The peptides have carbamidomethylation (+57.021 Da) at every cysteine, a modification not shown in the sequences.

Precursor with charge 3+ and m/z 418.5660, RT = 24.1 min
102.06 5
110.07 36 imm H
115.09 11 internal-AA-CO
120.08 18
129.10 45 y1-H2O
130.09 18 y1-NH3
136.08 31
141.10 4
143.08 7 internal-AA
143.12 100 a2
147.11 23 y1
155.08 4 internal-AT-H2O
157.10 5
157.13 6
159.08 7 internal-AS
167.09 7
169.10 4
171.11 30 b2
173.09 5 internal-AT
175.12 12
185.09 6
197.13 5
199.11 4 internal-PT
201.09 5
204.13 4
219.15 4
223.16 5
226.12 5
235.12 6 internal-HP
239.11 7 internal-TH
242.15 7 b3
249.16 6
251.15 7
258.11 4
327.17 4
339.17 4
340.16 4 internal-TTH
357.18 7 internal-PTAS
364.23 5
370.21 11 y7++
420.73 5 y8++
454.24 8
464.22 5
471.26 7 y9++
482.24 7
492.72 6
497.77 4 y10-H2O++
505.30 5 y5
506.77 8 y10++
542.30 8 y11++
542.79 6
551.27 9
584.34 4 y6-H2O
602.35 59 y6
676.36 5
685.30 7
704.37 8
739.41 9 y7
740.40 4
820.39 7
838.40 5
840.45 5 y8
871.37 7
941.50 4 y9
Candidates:
#1 GLAATTHPTASVK, firm, 99%
Mods: none
Molecular formula: C54H92N16O18
Precursor error: -1.1 ppm
Intensity explained: 65%
Bond coverage: 8 of 12
Protein: Hexokinase-2 (HK2, A2PYL6)
Species: Equus caballus
Precursor neutral mass: 1252.676 Da

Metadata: Derived from Equus caballus. The sample: material: embryo (conceptus). Proteolysis was carried out with trypsin. Run on Q Exactive HF, fragmented with HCD.